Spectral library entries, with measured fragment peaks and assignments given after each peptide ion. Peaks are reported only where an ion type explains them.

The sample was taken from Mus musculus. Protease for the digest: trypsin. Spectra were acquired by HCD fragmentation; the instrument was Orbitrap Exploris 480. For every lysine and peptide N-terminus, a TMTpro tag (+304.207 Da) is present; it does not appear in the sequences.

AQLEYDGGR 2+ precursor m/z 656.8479
289.164;100.0 (y3) | 175.120;33.3 (y1)
567.256;20.8 (y5) | 158.093;16.6 (y1-NH3)
746.441;14.7 (b4) | 504.314;14.1 (b2)
1024.535;12.1 (b6) | 376.254;10.6 (b1)
617.399;9.7 (b3) | 136.077;9.1 (Y immonium)
272.137;8.0 (y3-NH3) | 305.216;6.5 (tag ion)
937.441;5.8 (y8) | 809.384;5.5 (y7)
387.164;5.2 (y4-NH3) | 696.298;4.6 (y6)
550.229;4.1 (y5-NH3) | 348.259;4.1 (a1)
920.418;3.4 (y8-NH3) | 404.191;3.2 (y4)
476.318;2.6 (a2) | 792.355;2.4 (y7-NH3)
589.402;2.4 (a3) | 279.099;2.1 (int(YD))
647.848;2.1 (p-H2O++) | 215.116;2.1 (y2-NH3)
909.502;2.0 (b5) | 679.272;1.9 (y6-NH3)
ID confidence: 99%

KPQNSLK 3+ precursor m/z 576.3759
990.597;100.0 (y6) | 451.323;67.3 (y1)
305.216;41.8 (tag ion) | 369.263;39.4 (b1++)
737.521;34.9 (b1) | 765.485;23.3 (y4)
651.441;18.9 (y3) | 564.408;16.6 (y2)
582.360;16.5 (b5++) | 709.525;10.2 (a1)
ID confidence: 98%

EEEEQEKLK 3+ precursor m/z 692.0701
451.322;100.0 (y1) | 305.216;50.9 (tag ion)
564.407;50.7 (y2) | 434.259;43.9 (b1)
821.390;37.0 (b4) | 1078.492;36.2 (b6)
563.303;29.3 (b2) | 812.444;28.3 (b8++)
949.447;22.1 (b5) | 563.381;15.4 (y4++)
686.398;14.7 (p-NH3+++) | 793.393;11.8 (a4)
ID confidence: 99%

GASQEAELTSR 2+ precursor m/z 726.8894
676.366;100.0 (y6) | 175.120;92.3 (y1)
476.286;86.3 (y4) | 977.493;78.0 (b7)
777.411;45.6 (b5) | 718.388;39.8 (p-H2O++ isotope)
848.451;30.0 (b6) | 1020.500;28.3 (y9)
648.367;26.4 (b4) | 433.276;25.8 (b2)
362.238;25.1 (b1) | 245.126;24.5 (y2-NH3)
717.883;22.9 (p-H2O++) | 1091.538;22.3 (y10)
305.216;18.9 (tag ion) | 158.093;17.2 (y1-NH3)
1090.576;17.1 (b8) | 933.470;15.7 (y8)
262.153;15.3 (y2) | 520.309;15.3 (b3)
346.174;15.1 (y3-NH3) | 805.410;13.2 (y7)
749.417;10.4 (a5) | 363.200;10.4 (y3)
605.328;8.6 (y5)
ID confidence: 99%

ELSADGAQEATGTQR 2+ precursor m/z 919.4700
1018.498;100.0 (y10) | 434.260;32.9 (b1)
820.443;28.5 (b5) | 1404.681;23.7 (y14)
633.335;22.2 (y6) | 175.120;16.9 (y1)
547.344;16.6 (b2) | 1291.595;14.9 (y13)
948.501;12.0 (b7) | 634.377;11.6 (b3)
1133.526;10.9 (y11) | 406.265;9.0 (a1)
1204.561;8.2 (y12) | 705.414;8.0 (b4)
910.965;7.3 (p-NH3++) | 461.250;7.2 (y4)
1076.559;7.1 (b8) | 877.465;5.7 (b6)
910.465;5.4 (p-H2O++) | 305.216;5.1 (tag ion)
762.379;5.1 (y7) | 562.299;4.6 (y5)
519.350;4.3 (a2) | 286.153;4.3 (y2-NH3)
890.438;3.6 (y8) | 961.475;3.3 (y9)
1000.486;3.3 (y10-H2O) | 545.271;3.2 (y5-NH3)
1276.644;3.1 (b10) | 258.110;3.0 (int(QE))
303.179;2.7 (y2) | 444.223;2.5 (y4-NH3)
404.227;2.5 (y3) | 1001.471;2.5 (y10-NH3)
616.308;2.5 (y6-NH3) | 616.367;2.4 (b3-H2O)
606.382;2.3 (a3)
ID confidence: 99%

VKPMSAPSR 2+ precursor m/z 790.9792
745.371;100.0 (y7) | 175.120;67.9 (y1)
782.470;61.9 (p-NH3++) | 305.216;57.4 (tag ion)
1177.678;57.3 (y8) | 404.285;52.5 (b1)
836.592;49.0 (b2) | 359.206;46.8 (y3)
611.881;39.6 (b6++) | 342.179;31.0 (y3-NH3)
781.975;28.6 (p-H2O++) | 430.243;22.8 (y4)
576.362;22.8 (b5++) | 517.275;21.6 (y5)
376.290;19.3 (a1) | 1160.653;16.3 (y8-NH3)
1151.723;14.3 (b5) | 808.595;14.2 (a2)
ID confidence: 99%